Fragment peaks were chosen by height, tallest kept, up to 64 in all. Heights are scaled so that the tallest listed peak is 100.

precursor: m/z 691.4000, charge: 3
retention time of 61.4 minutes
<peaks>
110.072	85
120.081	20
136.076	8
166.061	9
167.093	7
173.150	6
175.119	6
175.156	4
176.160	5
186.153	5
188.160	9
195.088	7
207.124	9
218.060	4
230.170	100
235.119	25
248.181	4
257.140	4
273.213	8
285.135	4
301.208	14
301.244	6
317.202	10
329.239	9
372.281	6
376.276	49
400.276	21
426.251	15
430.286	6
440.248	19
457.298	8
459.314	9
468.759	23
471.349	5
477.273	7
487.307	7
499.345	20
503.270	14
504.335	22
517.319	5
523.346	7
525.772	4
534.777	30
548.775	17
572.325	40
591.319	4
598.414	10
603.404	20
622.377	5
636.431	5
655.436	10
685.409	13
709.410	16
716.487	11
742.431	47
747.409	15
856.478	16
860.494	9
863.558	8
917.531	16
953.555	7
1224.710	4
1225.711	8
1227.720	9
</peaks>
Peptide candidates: {"[TMT6plex]-VQDLGHGC[Carbamidomethyl]IFLVQK[TMT6plex]": "secure"}
Mods: a TMT 6/10/11-plex tag on the N-terminus, carbamidomethylation on C8 and a TMT 6/10/11-plex tag on K14
Monoisotopic mass: 2071.1654 Da
Error: +6.2 ppm
Explained intensity: 56%
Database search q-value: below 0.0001
Protein: Talin-2 (Tln2, Q71LX4)
Position in protein: 1832-1845
Observed mass: 2071.178 Da
Residues the ladder does not order: none
Matched peaks: imm(H) = 110.07; imm(F) = 120.08; GH-CO internal = 167.09; GH internal = 195.09; GC[Carbamidomethyl] internal = 218.06; cleaved tag = 230.17; a(1) = 301.24; b(1) = 329.24; y(1) = 376.28; b(6) 2+ = 440.25; b(2) = 457.30; b(7) 2+ = 468.76; y(2)-NH3 = 487.31; y(2) = 504.34; b(8) 2+ = 548.78; b(3) = 572.33; y(3) = 603.40; b(4) = 685.41; y(4) = 716.49; b(5) = 742.43; y(5) = 863.56
Probably co-isolated: [TMT6plex]-AVVVGFDPHFSYM[Oxidation]K[TMT6plex] [z=3] - b(2) = 400.28; b(3) = 499.35; b(4) = 598.41; b(5) = 655.44; b(7) = 917.53

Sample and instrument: Sample source (organism): Mus musculus. Conditions of this sample: material: skeletal muscle. For digestion, trypsin was used. Instrument: Q Exactive HF.